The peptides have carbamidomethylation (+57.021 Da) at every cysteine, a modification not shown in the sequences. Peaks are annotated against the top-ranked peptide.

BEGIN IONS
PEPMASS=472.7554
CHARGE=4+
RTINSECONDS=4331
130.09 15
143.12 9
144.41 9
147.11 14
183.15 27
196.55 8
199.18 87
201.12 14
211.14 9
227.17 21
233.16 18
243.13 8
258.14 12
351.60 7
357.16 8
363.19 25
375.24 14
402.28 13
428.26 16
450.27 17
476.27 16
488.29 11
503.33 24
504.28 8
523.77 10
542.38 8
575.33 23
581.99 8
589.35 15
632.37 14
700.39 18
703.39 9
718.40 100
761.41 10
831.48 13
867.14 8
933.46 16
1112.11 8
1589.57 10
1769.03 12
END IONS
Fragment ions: 147.11 -> y1 +K | 402.28 -> y3 +VR | 503.33 -> y4 +T | 632.37 -> y5 +E | 761.41 -> y6 +E | 933.46 -> y8 +GD | 523.77 -> y9²⁺ +L | 211.14 -> b2 +PL | 130.09 -> y1-NH3 | 183.15 -> a2 | 357.16 -> int PMQ
Hits:
* PLKPMQFLGDEETVRK [0.99]
Mods: none
Formula: C84H138N22O25S
Theoretical neutral mass: 1886.9924 Da
From protein: Phosphoglycerate mutase (LOC115596456, A0A671YQM0)
Protein's organism: Sparus aurata
Neutral mass: 1886.992 Da
Order not fixed by the main ion series: P1-L2, K3-F7, G9-D10, V14-R15

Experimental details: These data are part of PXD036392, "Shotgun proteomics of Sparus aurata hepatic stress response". Source organism: Sparus aurata. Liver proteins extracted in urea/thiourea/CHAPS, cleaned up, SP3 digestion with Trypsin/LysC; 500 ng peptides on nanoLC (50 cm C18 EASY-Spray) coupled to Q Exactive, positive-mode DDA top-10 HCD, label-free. Sample details: material: liver; trial: net handling; time: 45 days. enzyme=trypsin. MS used: Q Exactive.